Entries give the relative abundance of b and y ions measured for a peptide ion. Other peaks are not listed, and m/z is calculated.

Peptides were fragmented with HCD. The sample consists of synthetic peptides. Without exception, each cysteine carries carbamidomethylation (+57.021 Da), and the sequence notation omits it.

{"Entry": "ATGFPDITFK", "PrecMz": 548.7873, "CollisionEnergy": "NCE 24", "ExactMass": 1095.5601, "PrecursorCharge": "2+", "msms": [[147.11, 10, "y1"], [173.09, 310, "b2"], [230.11, 50, "b3"], [294.18, 20, "y2"], [360.70, 150, "y6++"], [377.18, 140, "b4"], [395.23, 40, "y3"], [434.23, 50, "y7++"], [508.31, 40, "y4"], [513.27, 70, "y9++"], [623.34, 20, "y5"], [720.39, 1000, "y6"], [867.46, 60, "y7"], [924.48, 540, "y8"], [1025.53, 10, "y9"]]}

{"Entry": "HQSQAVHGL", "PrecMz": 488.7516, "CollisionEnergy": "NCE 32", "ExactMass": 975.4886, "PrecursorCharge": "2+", "msms": [[132.10, 20, "y1"], [189.12, 50, "y2"], [241.11, 20, "b4++"], [266.12, 460, "b2"], [276.63, 30, "b5++"], [326.18, 920, "y3"], [353.16, 40, "b3"], [394.69, 380, "b7++"], [423.20, 220, "b8++"], [425.25, 90, "y4"], [481.22, 90, "b4"], [496.29, 70, "y5"], [552.25, 430, "b5"], [651.32, 1000, "b6"], [711.38, 330, "y7"], [788.38, 20, "b7"], [839.44, 170, "y8"]]}

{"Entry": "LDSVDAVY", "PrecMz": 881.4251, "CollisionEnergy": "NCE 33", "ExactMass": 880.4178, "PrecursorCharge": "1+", "msms": [[182.08, 118, "y1"], [229.12, 871, "b2"], [281.15, 153, "y2"], [316.15, 1000, "b3"], [352.19, 165, "y3"], [467.21, 59, "y4"], [530.25, 424, "b5"], [601.28, 541, "b6"], [700.35, 118, "b7"]]}